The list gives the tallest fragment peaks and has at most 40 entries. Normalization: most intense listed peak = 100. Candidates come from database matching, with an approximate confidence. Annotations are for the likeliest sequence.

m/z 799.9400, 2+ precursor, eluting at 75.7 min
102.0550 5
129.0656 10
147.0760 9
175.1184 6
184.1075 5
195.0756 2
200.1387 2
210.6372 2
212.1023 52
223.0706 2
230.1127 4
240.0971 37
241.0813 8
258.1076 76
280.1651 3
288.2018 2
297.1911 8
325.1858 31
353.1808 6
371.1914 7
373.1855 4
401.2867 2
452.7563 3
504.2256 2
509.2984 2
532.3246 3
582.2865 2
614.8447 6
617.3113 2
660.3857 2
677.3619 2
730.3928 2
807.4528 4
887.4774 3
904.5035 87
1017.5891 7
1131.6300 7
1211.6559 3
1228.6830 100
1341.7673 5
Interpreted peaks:
175.1184	y1 +R
288.2018	y2 +L
401.2867	y3 +L
532.3246	y4 +M
660.3857	y5 +Q
807.4528	y6 +F
904.5035	y7 +P
452.7563	y7²⁺
1017.5891	y8 +I
509.2984	y8²⁺
1131.6300	y9 +N
1228.6830	y10 +P
614.8447	y10²⁺
1341.7673	y11 +I
258.1076	b2 +EQ
371.1914	b3 +I
582.2865	b5 +PN
887.4774	y7-NH3
1211.6559	y10-NH3
240.0971	b2-H2O
241.0813	b2-NH3
353.1808	b3-H2O
677.3619	b6-H2O
102.0550	a1
230.1127	a2
184.1075	int PN-CO
212.1023	int PN
325.1858	int IPN
373.1855	int PFQ
504.2256	int PFQM
617.3113	int PFQML
730.3928	int PFQMLL
Candidates:
1) EQIPNIPFQMLLR 99%
Chemical formula: C73H119N19O19S | Calculated monoisotopic mass: 1597.8650 Da | Precursor error: +0.3 ppm | Matched intensity: 93% | Bond coverage: 11 of 12 | Order taken from the database: E1-Q2

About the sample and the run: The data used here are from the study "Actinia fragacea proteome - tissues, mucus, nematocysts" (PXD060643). The biological source of the sample is Actinia fragacea. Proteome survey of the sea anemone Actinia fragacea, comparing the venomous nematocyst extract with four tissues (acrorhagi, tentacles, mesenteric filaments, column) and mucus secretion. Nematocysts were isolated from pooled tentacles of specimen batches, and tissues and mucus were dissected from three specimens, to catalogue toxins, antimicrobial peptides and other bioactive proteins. The sample: material: nematocysts; extract: SDT buffer protein extract, trypsin digest. The proteins were cleaved with trypsin. MS used: Q Exactive HF.